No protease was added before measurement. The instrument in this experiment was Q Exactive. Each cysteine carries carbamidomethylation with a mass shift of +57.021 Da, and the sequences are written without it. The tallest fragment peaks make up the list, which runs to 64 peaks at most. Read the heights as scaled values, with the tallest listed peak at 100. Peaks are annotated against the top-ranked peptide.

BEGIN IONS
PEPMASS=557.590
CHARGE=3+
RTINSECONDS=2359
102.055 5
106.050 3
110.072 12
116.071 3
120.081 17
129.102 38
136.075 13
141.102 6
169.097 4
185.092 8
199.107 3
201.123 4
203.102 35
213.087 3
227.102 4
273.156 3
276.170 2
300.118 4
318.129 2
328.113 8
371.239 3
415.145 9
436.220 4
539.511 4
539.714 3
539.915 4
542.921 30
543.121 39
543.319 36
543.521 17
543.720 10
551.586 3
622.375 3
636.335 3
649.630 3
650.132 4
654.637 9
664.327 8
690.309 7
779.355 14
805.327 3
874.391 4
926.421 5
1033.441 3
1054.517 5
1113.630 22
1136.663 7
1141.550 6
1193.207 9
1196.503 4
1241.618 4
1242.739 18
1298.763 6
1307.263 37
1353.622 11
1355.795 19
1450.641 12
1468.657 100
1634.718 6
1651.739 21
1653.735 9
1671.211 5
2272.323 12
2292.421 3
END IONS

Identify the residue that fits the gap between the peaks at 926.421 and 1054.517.
The peaks are 128.096 apart, matching lysine (K) with residue mass 128.095.

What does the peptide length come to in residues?
Its length is 15 residues.

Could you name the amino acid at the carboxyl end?
Residue: serine (S).

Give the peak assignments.
y1 106.050; y2 203.102; y3 318.129; b3 273.156; b4 436.220; b6 664.327; b7 779.355; b8 926.421; b9 1054.517; b10 1141.550; b12 1353.622; b13 1468.657; y2-H2O 185.092; y3-H2O 300.118; y4-H2O 415.145; y8-H2O 874.391; b13-H2O 1450.641; a6 636.335; prec-H2O+++ 551.586; PDD internal 328.113; Imm-F 120.081; Imm-Y 136.075

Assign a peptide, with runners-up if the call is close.
SGKYDLDFKSPDDPS (confidence 99%)

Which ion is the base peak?
m/z 1468.657 is labelled b13, which refers to the first 13 residues (SGKYDLDFKSPDD), charge 1+.

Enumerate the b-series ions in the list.
b3, b4, b6, b7, b8, b9, b10, b12 and b13.